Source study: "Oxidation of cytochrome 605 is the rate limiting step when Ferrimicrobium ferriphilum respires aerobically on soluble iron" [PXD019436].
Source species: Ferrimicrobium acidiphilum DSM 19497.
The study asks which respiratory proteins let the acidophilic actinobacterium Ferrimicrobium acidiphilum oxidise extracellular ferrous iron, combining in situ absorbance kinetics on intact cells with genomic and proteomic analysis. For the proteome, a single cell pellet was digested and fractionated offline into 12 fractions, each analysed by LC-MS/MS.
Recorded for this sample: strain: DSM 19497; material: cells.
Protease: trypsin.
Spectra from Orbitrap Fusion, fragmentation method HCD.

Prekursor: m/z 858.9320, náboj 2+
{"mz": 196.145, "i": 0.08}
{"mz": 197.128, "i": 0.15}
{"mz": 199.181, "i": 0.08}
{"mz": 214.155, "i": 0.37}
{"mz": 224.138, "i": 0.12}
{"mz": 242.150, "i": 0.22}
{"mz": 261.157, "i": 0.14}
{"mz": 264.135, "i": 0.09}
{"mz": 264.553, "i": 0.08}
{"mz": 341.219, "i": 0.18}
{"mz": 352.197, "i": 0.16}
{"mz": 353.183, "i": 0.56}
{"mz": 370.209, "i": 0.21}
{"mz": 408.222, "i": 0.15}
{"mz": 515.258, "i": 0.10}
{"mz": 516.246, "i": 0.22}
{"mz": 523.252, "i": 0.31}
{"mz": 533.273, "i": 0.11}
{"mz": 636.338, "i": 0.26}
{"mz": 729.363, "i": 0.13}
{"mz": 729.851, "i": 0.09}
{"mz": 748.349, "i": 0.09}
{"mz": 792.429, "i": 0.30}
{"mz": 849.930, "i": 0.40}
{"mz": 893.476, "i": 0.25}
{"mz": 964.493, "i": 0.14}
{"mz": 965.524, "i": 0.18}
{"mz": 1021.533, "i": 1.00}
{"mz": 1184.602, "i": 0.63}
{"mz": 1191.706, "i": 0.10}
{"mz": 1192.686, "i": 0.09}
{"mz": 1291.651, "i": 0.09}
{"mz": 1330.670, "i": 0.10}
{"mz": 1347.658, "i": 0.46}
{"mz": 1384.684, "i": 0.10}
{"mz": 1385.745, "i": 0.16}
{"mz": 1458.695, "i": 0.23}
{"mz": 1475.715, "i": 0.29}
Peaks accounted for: a2 at 214.155; b2-H2O at 224.138; b2 at 242.150; y2 at 261.157; b3-H2O at 352.197; b3-NH3 at 353.183; b3 at 370.209; y3 at 408.222; b4-H2O at 515.258; b4-NH3 at 516.246; y4 at 523.252; b4 at 533.273; y5 at 636.338; y13-H2O(2+) at 729.363; y13-NH3(2+) at 729.851; y7 at 792.429; p-H2O(2+) at 849.930; y8 at 893.476; y10 at 1021.533; y11 at 1184.602; b12-H2O at 1291.651; y12 at 1347.658; y13-NH3 at 1458.695; y13 at 1475.715
Putative IDs:
- QIQYYGATGVIDFNK (confidence 0.99)
Modified residues: none
Monoisotopic mass: 1715.8519 Da
Error: -1.4 ppm
Bond coverage: 10 of 14
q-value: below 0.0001
Taxon: Ferrimicrobium acidiphilum
Measured neutral mass: 1715.849 Da
Residues whose order the peaks leave open: Q1-I2, G6-A7, G9-V10, N14-K15